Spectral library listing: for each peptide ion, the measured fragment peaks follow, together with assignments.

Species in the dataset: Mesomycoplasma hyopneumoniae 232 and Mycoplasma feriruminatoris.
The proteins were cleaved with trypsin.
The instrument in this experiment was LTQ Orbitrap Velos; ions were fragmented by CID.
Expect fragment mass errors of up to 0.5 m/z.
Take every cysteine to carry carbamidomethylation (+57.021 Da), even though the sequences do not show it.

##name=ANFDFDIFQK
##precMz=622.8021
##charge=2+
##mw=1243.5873
mass/charge	Relative intensity	Ion
186.0	10.5	b2
275.2	6.7	y2
288.0	7.0
333.2	17.1	b3
359.1	8.3
409.2	6.2
410.7	9.2
422.2	53.7	y3
423.2	8.4	y3 isotope
431.2	19.8	b4-NH3
448.2	9.3	b4
459.3	12.4
468.3	12.3
507.2	6.6
526.8	8.6
527.8	7.1
529.5	6.4
530.4	36.1	y8++
532.5	8.6
535.2	26.5	y4
535.9	16.7
540.8	20.3
549.7	27.1
550.3	8.7
552.3	6.3
557.9	7.8
560.4	8.7
561.3	8.5
566.3	14.9
570.3	10.0
577.2	7.5	b5-H2O
578.4	19.8
583.0	7.0
586.5	8.1
587.5	23.5	y9++
589.3	6.3
591.7	6.9
592.3	7.2
593.4	6.5
594.3	8.6
595.3	22.4	b5
596.4	9.5	b5 isotope
640.4	8.0
641.4	6.7
650.3	67.2	y5
651.4	20.8	y5 isotope
675.2	6.7
693.3	10.1	b6-NH3
710.4	12.6	b6
788.4	6.4
797.4	100.0	y6
798.4	32.4	y6 isotope
806.3	29.7	b7-NH3
807.4	6.3	b7-NH3 isotope
823.4	19.2	b7
824.4	10.3	b7 isotope
912.5	88.0	y7
913.5	32.8	y7 isotope
953.4	6.7	b8-NH3
1059.5	99.0	y8
1060.5	41.6	y8 isotope
1081.5	8.8	b9-NH3
1098.4	10.5	b9
1099.4	10.7
$$$$
P(correct): 99%

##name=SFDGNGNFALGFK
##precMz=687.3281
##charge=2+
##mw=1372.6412
mass/charge	Relative intensity	Ion
207.1	30.0	a2
235.1	14.4	b2
294.2	8.7	y2
350.1	20.9	b3
351.2	70.1	y3
352.1	9.7	y3 isotope
458.2	14.3
464.3	48.6	y4
465.3	9.4	y4 isotope
476.2	10.5
503.2	6.9	b5-H2O
504.2	15.0	b5-NH3
521.3	9.8	b5
535.3	53.2	y5
536.4	12.4	y5 isotope
552.6	8.0
561.5	40.9
562.3	7.5
570.4	34.7	y11++
592.8	21.8
612.4	6.0
626.5	5.9
635.2	5.8
643.6	7.7
644.4	6.3
652.1	9.1
656.6	10.2
657.3	10.2
658.2	8.9
796.4	26.4	y7
797.5	11.4	y7 isotope
805.3	6.8
822.4	16.9	b8-NH3
823.6	16.2
836.4	9.7	y8-NH3
853.5	100.0	y8
854.4	45.9	y8 isotope
858.3	7.5
875.3	6.0
876.3	11.6
893.4	12.7	b9-NH3
918.6	41.1
967.5	21.9	y9
968.5	8.3	y9 isotope
988.5	9.2
989.4	13.3
990.4	6.0
1005.4	13.8	b10-H2O
1006.5	14.2	y10-H2O or b10-NH3
1007.5	19.5	y10-NH3
1023.5	10.5	b10
1024.5	61.9	y10
1025.5	23.8	y10 isotope
1063.4	6.4	b11-NH3
1121.6	13.1	y11-H2O
1122.6	31.2
1123.7	14.3
1139.5	86.8	y11
1140.6	44.2	y11 isotope
1193.5	6.0
1209.5	6.1	b12-H2O
1210.6	11.4	b12-NH3
1227.6	6.2	b12
1228.6	5.8	b12 isotope
$$$$
P(correct): 99%